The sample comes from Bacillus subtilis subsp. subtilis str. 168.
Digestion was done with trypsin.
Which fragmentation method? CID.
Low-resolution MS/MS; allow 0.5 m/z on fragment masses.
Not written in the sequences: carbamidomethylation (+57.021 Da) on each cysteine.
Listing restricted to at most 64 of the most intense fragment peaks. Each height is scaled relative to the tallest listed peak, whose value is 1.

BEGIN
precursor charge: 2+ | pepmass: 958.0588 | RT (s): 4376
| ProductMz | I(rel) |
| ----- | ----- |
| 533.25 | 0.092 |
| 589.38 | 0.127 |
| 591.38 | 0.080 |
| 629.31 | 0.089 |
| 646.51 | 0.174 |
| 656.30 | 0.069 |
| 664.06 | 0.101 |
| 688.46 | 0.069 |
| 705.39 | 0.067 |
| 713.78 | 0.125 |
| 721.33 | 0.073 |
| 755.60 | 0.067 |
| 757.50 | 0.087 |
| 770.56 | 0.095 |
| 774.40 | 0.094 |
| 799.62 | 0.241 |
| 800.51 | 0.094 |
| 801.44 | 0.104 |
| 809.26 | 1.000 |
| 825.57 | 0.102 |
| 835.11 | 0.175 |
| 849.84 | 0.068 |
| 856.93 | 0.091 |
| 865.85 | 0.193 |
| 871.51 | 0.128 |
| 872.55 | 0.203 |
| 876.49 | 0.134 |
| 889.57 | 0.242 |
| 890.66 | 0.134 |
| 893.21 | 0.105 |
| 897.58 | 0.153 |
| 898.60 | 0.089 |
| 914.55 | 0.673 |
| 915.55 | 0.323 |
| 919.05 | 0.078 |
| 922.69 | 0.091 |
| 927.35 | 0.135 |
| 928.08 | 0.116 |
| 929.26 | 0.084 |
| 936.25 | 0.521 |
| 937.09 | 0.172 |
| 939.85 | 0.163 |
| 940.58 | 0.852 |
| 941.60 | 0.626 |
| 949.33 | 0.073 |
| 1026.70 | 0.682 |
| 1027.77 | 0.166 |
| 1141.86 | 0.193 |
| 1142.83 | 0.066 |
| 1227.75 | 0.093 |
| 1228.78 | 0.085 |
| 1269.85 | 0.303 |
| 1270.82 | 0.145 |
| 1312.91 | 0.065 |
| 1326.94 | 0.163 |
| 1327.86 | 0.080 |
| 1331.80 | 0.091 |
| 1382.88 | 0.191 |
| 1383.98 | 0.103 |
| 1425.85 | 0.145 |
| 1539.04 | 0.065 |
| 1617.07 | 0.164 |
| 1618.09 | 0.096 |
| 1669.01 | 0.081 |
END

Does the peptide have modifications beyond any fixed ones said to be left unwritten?
No, there is none to report.

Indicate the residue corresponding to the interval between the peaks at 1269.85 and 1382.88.
Measured gap 113.03 versus residue mass 113.08: a match to leucine or isoleucine (L/I).

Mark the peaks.
589.38 [y(5)] | 688.46 [y(6)] | 1026.70 [y(9)] | 1141.86 [y(10)] | 1269.85 [y(11)] | 1382.88 [y(12)] | 1617.07 [y(14)] | 809.26 [y(14)++] | 865.85 [y(15)++] | 533.25 [b(5)] | 646.51 [b(6)] | 889.57 [b(8)] | 1227.75 [b(11)] | 1326.94 [b(12)] | 664.06 [b(12)++] | 1425.85 [b(13)] | 1539.04 [b(14)] | 757.50 [b(7)-NH3] | 871.51 [b(8)-H2O] | 872.55 [b(8)-NH3] | 949.33 [precursor-H2O++] | 890.66 [b(8) M+1] | 1027.77 [y(9) M+1] | 1142.83 [y(10) M+1] | 1228.78 [b(11) M+1] | 1270.82 [y(11) M+1] | 1327.86 [b(12) M+1] | 1383.98 [y(12) M+1] | 1618.09 [y(14) M+1]

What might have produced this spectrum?
NALPHLKDPQIVVIETK
Reliability: high

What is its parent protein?
Inositol 2-dehydrogenase/D-chiro-inositol 3-dehydrogenase (iolG, P26935), residues 202 to 218.

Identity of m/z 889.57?
m/z 889.57 is labelled b(8), which refers to the first 8 residues (NALPHLKD), charge 1+.